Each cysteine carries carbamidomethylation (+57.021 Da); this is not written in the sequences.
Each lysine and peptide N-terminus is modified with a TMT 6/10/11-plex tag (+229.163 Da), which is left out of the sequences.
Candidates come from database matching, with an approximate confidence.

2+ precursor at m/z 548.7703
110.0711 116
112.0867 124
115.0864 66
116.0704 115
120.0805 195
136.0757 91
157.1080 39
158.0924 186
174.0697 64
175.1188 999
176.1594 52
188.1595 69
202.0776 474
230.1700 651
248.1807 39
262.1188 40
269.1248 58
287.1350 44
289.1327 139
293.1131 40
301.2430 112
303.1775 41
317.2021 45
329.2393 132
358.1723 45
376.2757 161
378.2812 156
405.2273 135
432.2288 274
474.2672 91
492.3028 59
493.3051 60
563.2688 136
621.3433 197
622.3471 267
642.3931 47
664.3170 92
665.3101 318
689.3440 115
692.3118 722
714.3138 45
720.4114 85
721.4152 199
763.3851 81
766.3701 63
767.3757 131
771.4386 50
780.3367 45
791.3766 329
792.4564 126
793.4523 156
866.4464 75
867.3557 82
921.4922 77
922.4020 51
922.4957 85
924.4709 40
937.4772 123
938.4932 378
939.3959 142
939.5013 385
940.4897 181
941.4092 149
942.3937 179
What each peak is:
m/z 112.09: Imm-R-NH3
m/z 157.11: y1-H2O
m/z 158.09: y1-NH3
m/z 175.12: y1
m/z 230.17: tag ion
m/z 289.13: y2-NH3
m/z 317.20: b1
m/z 405.23: y3
m/z 432.23: b2
m/z 563.27: b3
m/z 664.32: a4
m/z 665.31: y5
m/z 692.31: b4
m/z 763.39: a5
m/z 780.34: y6
m/z 791.38: b5
Call: SDMEVMR (almost certain, 98%)
PTMs: only the fixed ones
Formula: C41[13C]4H78N11[15N]O15S2
Bonds covered: 6 of 6
Residues the ladder does not order: none

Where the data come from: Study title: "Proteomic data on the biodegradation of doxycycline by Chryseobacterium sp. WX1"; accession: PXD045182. The analysed material came from Chryseobacterium sp. P567. Experimental condition: strain: WX1; material: cells; time: 24 h; medium: doxycycline degradation medium. The sample was digested using trypsin. Data were collected with HCD fragmentation on Orbitrap Exploris 480.